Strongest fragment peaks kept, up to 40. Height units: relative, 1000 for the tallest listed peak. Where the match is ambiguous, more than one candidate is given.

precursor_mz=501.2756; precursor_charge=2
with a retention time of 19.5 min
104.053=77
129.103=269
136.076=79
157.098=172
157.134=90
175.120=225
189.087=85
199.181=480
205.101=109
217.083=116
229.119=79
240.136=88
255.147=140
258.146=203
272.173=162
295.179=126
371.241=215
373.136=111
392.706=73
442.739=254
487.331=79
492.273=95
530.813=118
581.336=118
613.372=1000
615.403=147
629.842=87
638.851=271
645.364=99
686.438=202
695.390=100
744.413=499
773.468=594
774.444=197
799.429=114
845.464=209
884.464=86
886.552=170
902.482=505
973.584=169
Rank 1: VGTMIEVPR, probable, 90%
Chemical formula: C43H76N12O13S
Intensity explained: 53%
Bonds covered: 7 of 8
Protein: Pyruvate, phosphate dikinase (DEACI_1288, A0A8S0X7P4)
Peak labels: 104.053 -> imm. M, 129.103 -> a2+, 157.098 -> b2+, 175.120 -> y1+, 229.119 -> internal EV, 240.136 -> b3-H2O+, 255.147 -> y2-NH3+, 258.146 -> b3+, 272.173 -> y2+, 371.241 -> y3+, 442.739 -> y8-H2O++, 492.273 -> precursor-H2O++, 613.372 -> y5+, 744.413 -> y6+, 845.464 -> y7+, 884.464 -> y8-H2O+, 902.482 -> y8+
Looks chimeric with: IIDTSSLSAQALRK (3+), giving 686.438 -> y6+, 773.468 -> y7+, 886.552 -> y8+, 973.584 -> y9+

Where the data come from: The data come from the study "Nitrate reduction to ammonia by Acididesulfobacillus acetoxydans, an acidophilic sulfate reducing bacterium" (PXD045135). Species sampled: Acididesulfobacillus acetoxydans. Sample conditions: strain: DSM 29876; material: cells; medium: anoxic basal medium with glycerol and yeast extract; time: mid-exponential phase; treatment: nitrate as electron acceptor (20 mM nitrate). The digestion used trypsin. Measured on Orbitrap Exploris 480 (HCD).